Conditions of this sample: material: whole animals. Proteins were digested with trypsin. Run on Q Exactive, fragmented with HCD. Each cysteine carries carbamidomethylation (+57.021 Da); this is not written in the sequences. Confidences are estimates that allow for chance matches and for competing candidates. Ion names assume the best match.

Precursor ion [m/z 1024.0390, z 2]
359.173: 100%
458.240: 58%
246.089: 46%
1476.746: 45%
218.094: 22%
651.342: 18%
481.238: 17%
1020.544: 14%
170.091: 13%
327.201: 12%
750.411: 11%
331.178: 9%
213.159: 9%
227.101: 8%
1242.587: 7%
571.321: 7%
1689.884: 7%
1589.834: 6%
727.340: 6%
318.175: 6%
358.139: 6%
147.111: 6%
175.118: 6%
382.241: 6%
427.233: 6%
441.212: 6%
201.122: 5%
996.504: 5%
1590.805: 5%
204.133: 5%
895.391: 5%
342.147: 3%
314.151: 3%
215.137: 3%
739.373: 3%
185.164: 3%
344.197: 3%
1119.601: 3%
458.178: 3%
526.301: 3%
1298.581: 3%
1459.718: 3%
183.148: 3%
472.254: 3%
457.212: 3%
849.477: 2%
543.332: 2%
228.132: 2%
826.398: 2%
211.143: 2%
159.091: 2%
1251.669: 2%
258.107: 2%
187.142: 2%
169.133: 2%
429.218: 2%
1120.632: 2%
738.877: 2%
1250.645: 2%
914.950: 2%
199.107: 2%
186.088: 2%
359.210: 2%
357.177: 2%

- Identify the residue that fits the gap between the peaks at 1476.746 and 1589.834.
  Gap of 113.088 observed, consistent with residue mass 113.084 for leucine or isoleucine (L/I).

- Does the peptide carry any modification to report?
  No, none to report.

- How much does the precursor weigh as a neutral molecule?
  The value is 2046.063 Da, the product of (m/z − 1.00728) and 2.

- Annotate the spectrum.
  * 359.17 = b3+
* 458.24 = b4+
* 246.09 = b2+
* 1476.75 = y14+
* 218.09 = a2+
* 651.34 = y6+
* 481.24 = y4+
* 1020.54 = y10+
* 750.41 = y7+
* 331.18 = a3+
* 213.16 = int. IV
* 227.10 = int. PE
* 571.32 = b5+
* 1589.83 = y15+
* 318.18 = y3+
* 358.14 = int. PEM
* 147.11 = y1+
* 441.21 = b4-NH3+
* 204.13 = y2+
* 342.15 = b3-NH3+
* 739.37 = y14++ isotope
* 185.16 = int. IV-CO
* 344.20 = int. MIV
* 1119.60 = y11+
* 1459.72 = y14-NH3+
* 183.15 = int. LP-CO
* 457.21 = int. PEMV
* 849.48 = y8+
* 543.33 = a5+
* 211.14 = int. LP
* 738.88 = y14++
* 1250.65 = y12+
* 199.11 = int. PE-CO

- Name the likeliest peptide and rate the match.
  NMIVLPEMVGNVVGIYNGK
Match confidence: 99%

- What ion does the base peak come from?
  m/z 359.173: b3+, the first 3 residues (NMI), charge 1+.

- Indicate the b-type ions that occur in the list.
  b2, b3, b4 and b5.